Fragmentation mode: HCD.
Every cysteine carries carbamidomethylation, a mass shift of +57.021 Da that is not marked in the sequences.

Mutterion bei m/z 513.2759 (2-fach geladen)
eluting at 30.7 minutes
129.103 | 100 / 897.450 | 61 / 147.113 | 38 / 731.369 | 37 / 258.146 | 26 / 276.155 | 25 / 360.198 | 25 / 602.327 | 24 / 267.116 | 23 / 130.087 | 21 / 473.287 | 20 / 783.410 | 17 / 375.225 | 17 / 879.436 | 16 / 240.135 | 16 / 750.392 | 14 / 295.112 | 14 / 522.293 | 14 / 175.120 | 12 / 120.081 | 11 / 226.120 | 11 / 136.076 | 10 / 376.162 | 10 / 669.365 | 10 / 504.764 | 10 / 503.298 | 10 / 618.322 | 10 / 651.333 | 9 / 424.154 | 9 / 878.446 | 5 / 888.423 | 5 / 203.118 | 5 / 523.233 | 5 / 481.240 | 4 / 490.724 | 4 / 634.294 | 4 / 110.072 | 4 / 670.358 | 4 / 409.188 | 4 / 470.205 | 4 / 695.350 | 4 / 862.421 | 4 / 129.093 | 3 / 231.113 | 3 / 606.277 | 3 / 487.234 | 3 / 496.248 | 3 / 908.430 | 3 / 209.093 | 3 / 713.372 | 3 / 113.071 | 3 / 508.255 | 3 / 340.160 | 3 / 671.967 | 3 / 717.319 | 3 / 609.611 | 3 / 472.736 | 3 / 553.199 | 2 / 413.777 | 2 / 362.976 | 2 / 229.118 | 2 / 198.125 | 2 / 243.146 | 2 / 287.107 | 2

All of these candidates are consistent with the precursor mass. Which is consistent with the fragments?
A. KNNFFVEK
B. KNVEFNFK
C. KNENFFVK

A

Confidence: 0.99
Explained peaks:
120.081 → imm. F
129.103 → y1-H2O
130.087 → y1-NH3
147.113 → y1
226.120 → b2-NH3
229.118 → int VE
243.146 → b2
258.146 → y2-H2O
276.155 → y2
340.160 → b3-NH3
375.225 → y3
376.162 → int NNF
409.188 → int NFF
487.234 → b4-NH3
504.764 → parent-NH3++
508.255 → int NFFV
522.293 → y4
523.233 → int NNFF
634.294 → b5-NH3
651.333 → b5
669.365 → y5
750.392 → b6
783.410 → y6
862.421 → b7-NH3
879.436 → b7
897.450 → y7